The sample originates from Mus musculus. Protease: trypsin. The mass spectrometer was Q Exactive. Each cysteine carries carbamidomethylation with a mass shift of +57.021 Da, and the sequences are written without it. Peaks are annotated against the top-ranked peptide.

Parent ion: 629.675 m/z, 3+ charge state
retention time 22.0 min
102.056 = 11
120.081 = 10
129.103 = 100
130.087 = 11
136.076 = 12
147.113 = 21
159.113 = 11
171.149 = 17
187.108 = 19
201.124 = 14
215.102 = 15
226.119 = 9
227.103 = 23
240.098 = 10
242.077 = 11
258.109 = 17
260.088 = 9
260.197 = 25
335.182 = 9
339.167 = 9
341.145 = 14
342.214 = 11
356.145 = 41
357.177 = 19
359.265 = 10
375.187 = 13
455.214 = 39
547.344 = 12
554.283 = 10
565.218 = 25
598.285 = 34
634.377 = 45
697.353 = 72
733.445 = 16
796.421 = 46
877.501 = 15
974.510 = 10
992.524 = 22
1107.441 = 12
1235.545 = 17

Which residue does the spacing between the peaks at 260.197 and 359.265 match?
The spacing of 99.068 matches valine (V), whose residue mass is 99.068.

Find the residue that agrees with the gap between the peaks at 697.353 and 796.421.
The interval measures 99.068 and matches valine (V), residue mass 99.068.

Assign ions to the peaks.
| m/z | ion |
|---|---|
| 147.113 | y1 +K |
| 260.197 | y2 +L |
| 359.265 | y3 +V |
| 547.344 | y5 +ST |
| 634.377 | y6 +S |
| 733.445 | y7 +V |
| 877.501 | y9 +GS |
| 992.524 | y10 +D |
| 598.285 | b6 |
| 697.353 | b7 +V |
| 796.421 | b8 +V |
| 129.103 | y1-18 |
| 130.087 | y1-17 |
| 974.510 | y10-18 |
| 226.119 | b3-17 |
| 159.113 | internal SV-28 |
| 187.108 | internal SV |
| 201.124 | internal TV |
| 215.102 | internal VD |
| 227.103 | internal PE |
| 242.077 | internal DGS-18 |
| 260.088 | internal DGS |
| 356.145 | internal PEE |
| 375.187 | internal VSST |
| 455.214 | internal PEEV |
| 554.283 | internal PEEVV |
| 102.056 | imm. E |

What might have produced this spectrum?
GGKPEEVVVDGSVSSTVLK (prob. 99%)